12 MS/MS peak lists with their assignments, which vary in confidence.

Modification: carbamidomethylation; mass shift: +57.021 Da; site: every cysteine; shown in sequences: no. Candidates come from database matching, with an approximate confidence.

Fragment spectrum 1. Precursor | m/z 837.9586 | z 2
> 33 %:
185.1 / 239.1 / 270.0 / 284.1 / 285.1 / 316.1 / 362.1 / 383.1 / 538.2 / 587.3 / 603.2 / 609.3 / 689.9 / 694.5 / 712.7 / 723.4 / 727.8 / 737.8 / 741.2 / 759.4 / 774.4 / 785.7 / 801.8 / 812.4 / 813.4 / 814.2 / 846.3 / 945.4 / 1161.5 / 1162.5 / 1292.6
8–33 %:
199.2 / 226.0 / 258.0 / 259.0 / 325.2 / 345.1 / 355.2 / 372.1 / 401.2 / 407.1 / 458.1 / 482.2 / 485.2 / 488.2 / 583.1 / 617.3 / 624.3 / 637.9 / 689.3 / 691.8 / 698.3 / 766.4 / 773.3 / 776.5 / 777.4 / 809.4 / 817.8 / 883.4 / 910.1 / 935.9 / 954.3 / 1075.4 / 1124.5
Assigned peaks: y3 = 362.1; y5 = 603.2; y7 = 759.4; y8 = 846.3; y9 = 945.4; y10^2 = 538.2; y11 = 1161.5; y12 = 1292.6; b2 = 185.1; b3 = 284.1; b4 = 383.1; y2-17 = 258.0; y3-17 = 345.1; y4-17 = 458.1; y12-18^2 = 637.9; b6-18 = 583.1; a4 = 355.2; y11 M+1 = 1162.5
Proposed peptides:
- IAVVMSEVSGVQISQK	0.99

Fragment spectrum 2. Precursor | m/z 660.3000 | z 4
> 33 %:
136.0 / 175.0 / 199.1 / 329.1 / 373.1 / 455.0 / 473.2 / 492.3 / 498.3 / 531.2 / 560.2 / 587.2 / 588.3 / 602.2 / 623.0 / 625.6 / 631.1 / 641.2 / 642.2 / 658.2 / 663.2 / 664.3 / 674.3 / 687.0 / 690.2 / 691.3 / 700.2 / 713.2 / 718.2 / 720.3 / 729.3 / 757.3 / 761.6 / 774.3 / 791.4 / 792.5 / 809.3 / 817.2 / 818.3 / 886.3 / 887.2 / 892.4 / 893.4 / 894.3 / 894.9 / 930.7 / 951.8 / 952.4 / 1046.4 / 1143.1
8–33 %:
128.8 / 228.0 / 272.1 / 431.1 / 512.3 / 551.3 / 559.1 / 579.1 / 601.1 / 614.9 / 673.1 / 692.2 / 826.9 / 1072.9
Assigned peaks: y1 = 175.0; y4 = 473.2; y5 = 587.2; y6 = 658.2; y7 = 729.3; y8 = 892.4; b3 = 329.1; b6 = 718.2; b7 = 817.2; b11^2 = 625.6; y2-18 = 228.0; Y immonium = 136.0; y8 M+1 = 893.4
Proposed peptides:
- AQEIYIVCSGEM(ox)M(ox)AMYAANNIAR	0.60
- AQEIYIVCSGEMM(ox)AM(ox)YAANNIAR	0.15
- AQEIYIVCSGEM(ox)MAM(ox)YAANNIAR	0.10
The doubt is over which residue is modified.

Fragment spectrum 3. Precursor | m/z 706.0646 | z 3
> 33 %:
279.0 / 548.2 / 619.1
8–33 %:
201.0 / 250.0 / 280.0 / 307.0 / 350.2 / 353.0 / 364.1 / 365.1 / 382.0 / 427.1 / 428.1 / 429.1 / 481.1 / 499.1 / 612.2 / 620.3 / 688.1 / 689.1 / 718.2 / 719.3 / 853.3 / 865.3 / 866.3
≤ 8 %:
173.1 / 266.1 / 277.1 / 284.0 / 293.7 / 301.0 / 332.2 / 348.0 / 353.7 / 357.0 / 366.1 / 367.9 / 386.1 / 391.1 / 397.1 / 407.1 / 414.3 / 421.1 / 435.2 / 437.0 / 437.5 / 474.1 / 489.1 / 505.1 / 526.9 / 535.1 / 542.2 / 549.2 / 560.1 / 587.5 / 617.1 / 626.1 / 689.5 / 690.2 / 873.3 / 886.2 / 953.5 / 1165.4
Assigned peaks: y6 = 548.2; y7 = 619.1; y8 = 718.2; y9 = 865.3; b2 = 201.0; b5 = 428.1; b6 = 499.1; b6^2 = 250.0; b7 = 612.2; b10 = 853.3; b10^2 = 427.1; b14^2 = 626.1; y5-17 = 474.1; b6-18 = 481.1; a2 = 173.1; y6 M+1 = 549.2; y7 M+1 = 620.3; y9 M+1 = 866.3
Proposed peptides:
- ISGGLALIGAVVAEFVAGTGGTR	0.90

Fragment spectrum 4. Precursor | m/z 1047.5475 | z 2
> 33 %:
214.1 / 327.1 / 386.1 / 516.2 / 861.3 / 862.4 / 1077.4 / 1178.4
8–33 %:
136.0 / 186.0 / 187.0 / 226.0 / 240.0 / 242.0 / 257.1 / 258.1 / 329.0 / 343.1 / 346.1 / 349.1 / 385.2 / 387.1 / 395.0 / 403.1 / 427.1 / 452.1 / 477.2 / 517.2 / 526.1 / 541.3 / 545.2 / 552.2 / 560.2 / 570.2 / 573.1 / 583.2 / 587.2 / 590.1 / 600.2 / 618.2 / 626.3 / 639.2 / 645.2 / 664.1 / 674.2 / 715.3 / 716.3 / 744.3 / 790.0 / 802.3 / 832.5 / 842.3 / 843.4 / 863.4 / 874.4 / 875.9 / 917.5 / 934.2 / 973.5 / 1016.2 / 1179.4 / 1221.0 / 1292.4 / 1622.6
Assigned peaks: y3 = 403.1; y4 = 516.2; y7 = 861.3; y9 = 1077.4; y10 = 1178.4; y10^2 = 590.1; b2 = 214.1; b3 = 327.1; b5 = 583.2; y2-18 = 257.1; y3-18 = 385.2; y3-17 = 386.1; y5-17 = 600.2; y7-18 = 843.4; y8-17 = 973.5; a2 = 186.0; a4 = 427.1; Y immonium = 136.0; y3-17 M+1 = 387.1; y4 M+1 = 517.2; y7 M+1 = 862.4; y10 M+1 = 1179.4
Proposed peptides:
- NVIQQGYLTSEPFTIQQK	0.90

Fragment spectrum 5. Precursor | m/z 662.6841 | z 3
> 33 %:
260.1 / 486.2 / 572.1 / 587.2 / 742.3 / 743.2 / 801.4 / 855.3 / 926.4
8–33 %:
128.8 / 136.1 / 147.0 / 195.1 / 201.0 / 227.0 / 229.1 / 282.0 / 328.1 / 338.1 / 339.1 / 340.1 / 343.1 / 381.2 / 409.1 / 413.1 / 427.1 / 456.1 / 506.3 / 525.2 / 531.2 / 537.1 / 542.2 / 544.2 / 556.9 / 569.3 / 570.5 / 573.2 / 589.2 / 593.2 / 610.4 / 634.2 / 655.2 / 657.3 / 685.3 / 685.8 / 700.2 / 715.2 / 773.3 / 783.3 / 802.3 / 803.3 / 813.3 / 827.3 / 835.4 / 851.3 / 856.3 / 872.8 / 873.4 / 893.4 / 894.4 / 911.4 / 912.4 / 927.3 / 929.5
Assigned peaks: y1 = 147.0; y2 = 260.1; y3^2 = 195.1; y4 = 486.2; y5 = 587.2; y7 = 801.4; y8 = 929.5; y9^2 = 531.2; y16^2 = 893.4; b2 = 201.0; b3 = 338.1; b4 = 409.1; b5 = 572.1; b6 = 685.3; b6^2 = 343.1; b7 = 742.3; b8 = 855.3; b9 = 926.4; b11^2 = 593.2; y5-18 = 569.3; y7-18 = 783.3; y8-17 = 912.4; a5 = 544.2; y6 or b13^2 = 700.2; b17-18^2 or y8-18 = 911.4; Y immonium = 136.1; b5 M+1 = 573.2; b7 M+1 = 743.2; y7 M+1 = 802.3; b8 M+1 = 856.3; b9 M+1 = 927.3
Proposed peptides:
- AEHAYLGIAMQTLTPELK	0.99

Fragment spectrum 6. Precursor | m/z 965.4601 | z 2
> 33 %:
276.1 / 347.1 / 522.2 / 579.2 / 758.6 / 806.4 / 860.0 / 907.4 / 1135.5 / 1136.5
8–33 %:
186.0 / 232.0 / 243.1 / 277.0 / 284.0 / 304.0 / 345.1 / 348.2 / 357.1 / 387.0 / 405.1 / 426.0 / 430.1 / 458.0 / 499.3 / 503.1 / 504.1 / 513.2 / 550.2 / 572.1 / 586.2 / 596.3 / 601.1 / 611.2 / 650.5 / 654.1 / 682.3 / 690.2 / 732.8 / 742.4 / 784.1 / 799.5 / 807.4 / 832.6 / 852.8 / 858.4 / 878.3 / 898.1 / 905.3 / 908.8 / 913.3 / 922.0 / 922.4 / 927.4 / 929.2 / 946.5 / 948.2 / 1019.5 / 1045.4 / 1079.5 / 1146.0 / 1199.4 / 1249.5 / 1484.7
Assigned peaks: y4 = 522.2; y7 = 806.4; y8 = 905.3; y10 = 1199.4; b4 = 405.1; b5 = 504.1; b4-18 = 387.0; b6-17 = 601.1
Proposed peptides:
- MGTDVNIYMVGVQEM(ox)VK	0.90

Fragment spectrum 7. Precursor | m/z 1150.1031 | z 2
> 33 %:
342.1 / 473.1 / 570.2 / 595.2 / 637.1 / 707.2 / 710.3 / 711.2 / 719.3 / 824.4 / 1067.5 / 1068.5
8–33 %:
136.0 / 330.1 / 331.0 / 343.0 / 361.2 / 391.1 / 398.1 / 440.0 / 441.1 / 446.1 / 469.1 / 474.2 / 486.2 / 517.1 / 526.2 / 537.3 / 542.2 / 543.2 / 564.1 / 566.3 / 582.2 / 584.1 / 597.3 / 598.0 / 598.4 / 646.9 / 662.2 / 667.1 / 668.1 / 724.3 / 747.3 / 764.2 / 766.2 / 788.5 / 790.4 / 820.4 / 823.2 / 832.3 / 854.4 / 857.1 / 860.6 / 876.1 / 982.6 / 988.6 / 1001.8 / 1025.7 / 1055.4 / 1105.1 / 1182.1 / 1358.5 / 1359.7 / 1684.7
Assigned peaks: y3 = 361.2; y5 = 595.2; y6 = 710.3; y7 = 823.2; y9 = 1067.5; y11 = 1358.5; y14 = 1684.7; b6-18 = 597.3; Y immonium = 136.0; y9 M+1 = 1068.5; y11 M+1 = 1359.7
Proposed peptides:
- TATNNIVNLYQPFLDYALTK	0.90

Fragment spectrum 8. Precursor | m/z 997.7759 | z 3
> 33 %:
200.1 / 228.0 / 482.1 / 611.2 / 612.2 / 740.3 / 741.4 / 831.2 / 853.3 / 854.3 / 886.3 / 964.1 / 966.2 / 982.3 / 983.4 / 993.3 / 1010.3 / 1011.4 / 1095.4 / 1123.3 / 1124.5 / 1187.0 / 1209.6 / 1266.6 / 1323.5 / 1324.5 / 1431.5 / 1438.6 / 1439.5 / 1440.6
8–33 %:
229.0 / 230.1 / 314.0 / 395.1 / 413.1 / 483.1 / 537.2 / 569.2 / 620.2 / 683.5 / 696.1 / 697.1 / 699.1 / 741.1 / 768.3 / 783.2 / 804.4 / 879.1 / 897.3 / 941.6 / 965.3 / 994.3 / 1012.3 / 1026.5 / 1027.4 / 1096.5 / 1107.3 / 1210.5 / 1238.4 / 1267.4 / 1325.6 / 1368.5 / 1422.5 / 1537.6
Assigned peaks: y3 = 395.1; y4 = 482.1; y5 = 611.2; y6 = 740.3; y7 = 853.3; y8 = 982.3; y9 = 1095.4; y10 = 1209.6; y11 = 1266.6; y12 = 1323.5; y13 = 1438.6; y14 = 1537.6; y26^2 = 1439.5; b2 = 228.0; b5 = 537.2; b9 = 1010.3; b10 = 1123.3; b11 = 1238.4; b9-17 = 993.3; b14-18^2 = 768.3; a2 = 200.1; b6-18 or b11^2 = 620.2; y4 M+1 = 483.1; y6 M+1 = 741.1; y7 M+1 = 854.3; y8 M+1 = 983.4; b9-17 M+1 = 994.3; y9 M+1 = 1096.5; y10 M+1 = 1210.5; y11 M+1 = 1267.4; y12 M+1 = 1324.5
Proposed peptides:
- NIGHDTEENLDESVDGGNLELEESGYR	0.99

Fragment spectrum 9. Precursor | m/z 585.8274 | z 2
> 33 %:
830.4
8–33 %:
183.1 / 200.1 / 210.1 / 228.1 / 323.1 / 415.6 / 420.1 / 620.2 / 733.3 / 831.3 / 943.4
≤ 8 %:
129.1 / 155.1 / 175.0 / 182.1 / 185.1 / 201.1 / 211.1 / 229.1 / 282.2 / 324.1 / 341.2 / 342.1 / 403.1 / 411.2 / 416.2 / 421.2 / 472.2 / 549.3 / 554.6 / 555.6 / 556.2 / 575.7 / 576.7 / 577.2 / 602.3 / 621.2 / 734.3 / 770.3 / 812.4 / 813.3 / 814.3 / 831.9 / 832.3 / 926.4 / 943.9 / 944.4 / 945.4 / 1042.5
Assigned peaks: y1 = 175.0; y5 = 549.3; y6 = 620.2; y7 = 733.3; y8 = 830.4; y8^2 = 415.6; y9 = 943.4; b2 = 228.1; b3 = 341.2; y8-18 = 812.4; y8-17 = 813.3; b2-18 = 210.1; b3-18 = 323.1; a2 = 200.1; y4 or b4-18 = 420.1; precursor-18^2 = 576.7; y6 M+1 = 621.2; y8-17 M+1 = 814.3; y8 M+1 = 831.3
Proposed peptides:
- QVIPLAETGSR	0.99

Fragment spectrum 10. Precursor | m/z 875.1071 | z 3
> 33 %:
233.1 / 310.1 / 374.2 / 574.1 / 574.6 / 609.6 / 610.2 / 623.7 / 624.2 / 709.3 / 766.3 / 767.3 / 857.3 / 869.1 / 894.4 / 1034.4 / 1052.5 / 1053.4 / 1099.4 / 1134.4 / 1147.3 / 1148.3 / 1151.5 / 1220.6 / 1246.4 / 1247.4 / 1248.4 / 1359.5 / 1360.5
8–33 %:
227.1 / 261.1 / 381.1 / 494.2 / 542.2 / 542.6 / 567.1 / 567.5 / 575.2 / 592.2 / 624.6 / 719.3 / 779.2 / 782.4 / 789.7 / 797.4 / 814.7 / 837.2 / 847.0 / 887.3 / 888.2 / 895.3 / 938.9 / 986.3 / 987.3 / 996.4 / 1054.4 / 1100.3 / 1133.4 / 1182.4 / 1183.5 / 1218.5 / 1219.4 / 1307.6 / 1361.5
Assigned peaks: y2 = 310.1; y3 = 381.1; y4 = 494.2; y7 = 709.3; y8 = 766.3; y9 = 837.2; y10 = 894.4; y12 = 1052.5; y13 = 1151.5; y23^2 = 1182.4; b2 = 261.1; b3 = 374.2; b9 = 1147.3; b9^2 = 574.1; b10 = 1246.4; b11 = 1359.5; b14^2 = 814.7; b19^2 = 986.3; a2 = 233.1; precursor-18^3 = 869.1; y8 M+1 = 767.3; y10 M+1 = 895.3; y12 M+1 = 1053.4; b10 M+1 = 1247.4
Proposed peptides:
- M(ox)IIDDQHYDVIIVGTGAGGGTLAYK	0.99

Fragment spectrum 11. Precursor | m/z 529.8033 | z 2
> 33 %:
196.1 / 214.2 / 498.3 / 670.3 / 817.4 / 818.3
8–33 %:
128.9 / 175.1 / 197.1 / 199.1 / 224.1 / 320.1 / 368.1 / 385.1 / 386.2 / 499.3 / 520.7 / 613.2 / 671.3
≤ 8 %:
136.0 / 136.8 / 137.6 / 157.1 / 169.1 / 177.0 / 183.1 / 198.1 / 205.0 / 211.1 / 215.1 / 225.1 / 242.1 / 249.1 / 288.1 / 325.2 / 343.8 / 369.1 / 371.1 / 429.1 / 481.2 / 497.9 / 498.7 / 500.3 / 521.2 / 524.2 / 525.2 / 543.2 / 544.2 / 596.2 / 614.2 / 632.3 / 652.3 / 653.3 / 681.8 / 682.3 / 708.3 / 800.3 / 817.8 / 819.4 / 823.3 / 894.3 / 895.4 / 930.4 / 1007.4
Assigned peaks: y1 = 175.1; y2 = 288.1; y3 = 385.1; y4 = 498.3; y5 = 613.2; y6 = 670.3; y7 = 817.4; y8 = 930.4; b2 = 242.1; y1-18 = 157.1; y3-17 = 368.1; y4-17 = 481.2; y5-17 = 596.2; y6-18 = 652.3; y7-17 = 800.3; b2-18 = 224.1; b3-18 = 371.1; b4-17 = 429.1; b5-18 = 543.2; a2 = 214.2; precursor-18^2 = 520.7; y3-17 M+1 = 369.1; y3 M+1 = 386.2; y5 M+1 = 614.2; y6 M+1 = 671.3
Proposed peptides:
- QIFGDLPIR	0.99

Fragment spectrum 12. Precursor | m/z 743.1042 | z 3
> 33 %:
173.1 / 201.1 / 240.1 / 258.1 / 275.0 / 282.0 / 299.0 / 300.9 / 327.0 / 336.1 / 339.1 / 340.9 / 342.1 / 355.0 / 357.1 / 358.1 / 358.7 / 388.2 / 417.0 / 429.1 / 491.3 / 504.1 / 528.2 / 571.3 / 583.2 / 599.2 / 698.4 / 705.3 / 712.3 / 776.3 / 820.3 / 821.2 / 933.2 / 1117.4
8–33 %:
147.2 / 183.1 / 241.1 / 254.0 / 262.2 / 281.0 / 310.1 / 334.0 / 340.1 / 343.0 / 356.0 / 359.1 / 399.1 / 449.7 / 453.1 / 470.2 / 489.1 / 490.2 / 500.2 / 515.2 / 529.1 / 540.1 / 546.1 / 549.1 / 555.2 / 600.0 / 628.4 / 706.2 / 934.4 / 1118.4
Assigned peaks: y1 = 147.2; y2 = 275.0; y3 = 388.2; y4 = 489.1; y5^2 = 310.1; y6 = 705.3; y7 = 820.3; y8 = 933.2; y10 = 1117.4; b2 = 201.1; b4 = 357.1; b5 = 470.2; b6 = 583.2; b2-18 = 183.1; b4-18 = 339.1; a2 = 173.1; y6 M+1 = 706.2; y8 M+1 = 934.4; y10 M+1 = 1118.4
Proposed peptides:
- SIVGLIPLFAVAIIDSETLQK	0.99

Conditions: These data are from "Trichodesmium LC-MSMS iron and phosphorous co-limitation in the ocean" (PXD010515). The sample is from Trichodesmium erythraeum IMS101. Experimental condition: strain: IMS101. Enzyme used for proteolysis: trypsin. The mass spectrometer was Orbitrap Fusion. Fragment m/z values are accurate only to about 0.5.